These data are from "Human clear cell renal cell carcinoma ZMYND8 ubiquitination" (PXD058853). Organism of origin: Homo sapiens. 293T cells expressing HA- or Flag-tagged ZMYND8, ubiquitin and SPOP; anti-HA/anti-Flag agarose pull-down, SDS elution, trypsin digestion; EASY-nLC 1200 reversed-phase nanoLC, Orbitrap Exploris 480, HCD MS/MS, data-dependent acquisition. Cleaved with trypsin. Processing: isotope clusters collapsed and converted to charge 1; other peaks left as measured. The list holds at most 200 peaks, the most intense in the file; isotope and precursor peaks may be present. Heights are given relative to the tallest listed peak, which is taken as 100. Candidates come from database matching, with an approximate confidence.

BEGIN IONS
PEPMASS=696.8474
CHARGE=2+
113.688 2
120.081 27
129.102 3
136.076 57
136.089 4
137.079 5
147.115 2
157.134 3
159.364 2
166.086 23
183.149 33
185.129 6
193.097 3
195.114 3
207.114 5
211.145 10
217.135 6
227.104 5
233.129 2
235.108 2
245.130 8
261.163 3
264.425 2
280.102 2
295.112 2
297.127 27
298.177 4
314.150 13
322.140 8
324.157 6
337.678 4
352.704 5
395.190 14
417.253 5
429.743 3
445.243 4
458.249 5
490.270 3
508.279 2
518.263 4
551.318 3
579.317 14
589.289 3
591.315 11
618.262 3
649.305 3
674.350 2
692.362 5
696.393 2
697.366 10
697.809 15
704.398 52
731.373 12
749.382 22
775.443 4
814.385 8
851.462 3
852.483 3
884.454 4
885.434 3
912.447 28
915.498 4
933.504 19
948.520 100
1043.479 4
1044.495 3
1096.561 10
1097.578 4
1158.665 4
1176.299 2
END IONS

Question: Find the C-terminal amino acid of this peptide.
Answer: F, phenylalanine.

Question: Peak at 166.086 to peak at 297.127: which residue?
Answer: The distance between the peaks is 131.041, which fits the residue mass of methionine (M), 131.040.

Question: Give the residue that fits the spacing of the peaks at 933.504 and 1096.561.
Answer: The step is 163.057; tyrosine (Y) has residue mass 163.063 and matches it.

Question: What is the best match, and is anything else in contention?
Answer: IAPPEAPVTGYMF 99%

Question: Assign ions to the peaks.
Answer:
immonium F: 120.081
immonium Y: 136.076
immonium Y 13C: 137.079
a2: 157.134
y1: 166.086
b2: 185.129
y2: 297.127
internal PVT: 298.177
internal TGY: 322.140
internal PPE: 324.157
b5-H2O: 490.270
b5: 508.279
internal PVTGY: 518.263
a6: 551.318
b6: 579.317
internal PPEAPV: 591.315
y5: 618.262
internal PVTGYM: 649.305
b8: 775.443
y7: 814.385
y8: 885.434
b10-H2O: 915.498
b10: 933.504
b11: 1096.561

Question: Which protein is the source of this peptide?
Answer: Poly [ADP-ribose] polymerase 1 (PARP1, P09874), residues 879 to 891.

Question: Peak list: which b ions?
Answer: b2, b5, b6, b8, b10 and b11.